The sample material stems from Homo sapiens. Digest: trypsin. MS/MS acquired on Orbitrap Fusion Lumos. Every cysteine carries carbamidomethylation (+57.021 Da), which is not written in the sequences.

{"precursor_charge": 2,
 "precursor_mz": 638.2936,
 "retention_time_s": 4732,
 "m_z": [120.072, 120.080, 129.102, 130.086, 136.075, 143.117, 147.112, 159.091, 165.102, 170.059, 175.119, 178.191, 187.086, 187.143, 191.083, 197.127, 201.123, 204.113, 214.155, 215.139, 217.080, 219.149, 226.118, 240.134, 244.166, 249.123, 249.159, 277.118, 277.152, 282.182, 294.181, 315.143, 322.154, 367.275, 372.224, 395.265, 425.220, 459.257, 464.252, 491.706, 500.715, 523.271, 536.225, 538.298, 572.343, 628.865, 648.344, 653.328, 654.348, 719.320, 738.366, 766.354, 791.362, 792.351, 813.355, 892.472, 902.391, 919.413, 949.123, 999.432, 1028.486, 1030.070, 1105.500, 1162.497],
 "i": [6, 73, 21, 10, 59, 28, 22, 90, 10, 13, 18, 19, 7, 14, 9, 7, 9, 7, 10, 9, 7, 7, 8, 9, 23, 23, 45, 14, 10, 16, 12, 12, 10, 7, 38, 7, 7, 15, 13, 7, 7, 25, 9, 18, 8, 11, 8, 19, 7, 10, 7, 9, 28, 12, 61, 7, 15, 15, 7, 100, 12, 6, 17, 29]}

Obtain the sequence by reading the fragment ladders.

Neutral mass 1274.573 Da (precursor m/z 638.2936, 2+).

Reading the y ions from the C-terminus, with water plus a proton (19.018) as the start:
y1 175.119: +156.101 = R
y? 538.298: +363.179 = an unassigned stretch
y? 653.328: +115.030 = D
y? 813.355: +160.027 = C(+57.02)
y? 999.432: +186.077 = W
y? 1162.497: +163.065 = Y
Interval from the last y ion to the full peptide (MH+): 113.08 = L/I

What the steps support is LYWCD<363.179>R; they leave the rest open. L is written for L/I.

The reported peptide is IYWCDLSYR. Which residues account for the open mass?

Gap 363.179 -> LSY (363.179)
The whole peptide comes to 1274.575 Da, against 1274.573 measured.

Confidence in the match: confident
Fragment matches: 999.43 -> y7, 159.09 -> imm. W, 813.36 -> y6, 136.08 -> imm. Y, 249.16 -> a2, 1162.50 -> y8, 653.33 -> y5, 175.12 -> y1, 538.30 -> y4, 277.15 -> b2, 491.71 -> y7-NH3²⁺